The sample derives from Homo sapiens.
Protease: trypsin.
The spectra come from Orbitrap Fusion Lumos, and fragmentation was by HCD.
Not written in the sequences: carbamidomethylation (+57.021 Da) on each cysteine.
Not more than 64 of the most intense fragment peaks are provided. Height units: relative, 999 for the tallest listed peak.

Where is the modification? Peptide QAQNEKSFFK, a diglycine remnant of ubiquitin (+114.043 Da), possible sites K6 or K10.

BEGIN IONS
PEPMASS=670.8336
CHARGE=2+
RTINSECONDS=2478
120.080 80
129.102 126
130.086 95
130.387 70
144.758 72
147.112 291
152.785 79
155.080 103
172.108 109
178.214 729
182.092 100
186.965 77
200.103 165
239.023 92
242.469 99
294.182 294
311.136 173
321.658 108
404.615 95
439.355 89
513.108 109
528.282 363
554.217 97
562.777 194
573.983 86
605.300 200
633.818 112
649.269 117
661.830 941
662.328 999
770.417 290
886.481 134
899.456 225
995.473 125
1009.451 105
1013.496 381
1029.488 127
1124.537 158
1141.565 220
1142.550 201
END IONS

Site: K6. Peptide: QAQNEK[GG]SFFK. y1 at 147.112, y2 at 294.182 and y4 at 528.282 can be explained by K6 but not by K10.

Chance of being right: 0.99
Annotation:
- imm. F, 120.08
- y1-H2O, 129.10
- y1-NH3, 130.09
- y1, 147.11
- a2, 172.11
- b2-H2O, 182.09
- b2, 200.10
- y2, 294.18
- b3-NH3, 311.14
- y4, 528.28
- b5-NH3, 554.22
- y8-NH3^2+, 562.78
- precursor-H2O^2+, 661.83
- precursor-NH3^2+, 662.33
- y5, 770.42
- y6, 899.46
- y7, 1013.50
- b8-H2O, 1029.49
- y8-NH3, 1124.54
- y8, 1141.57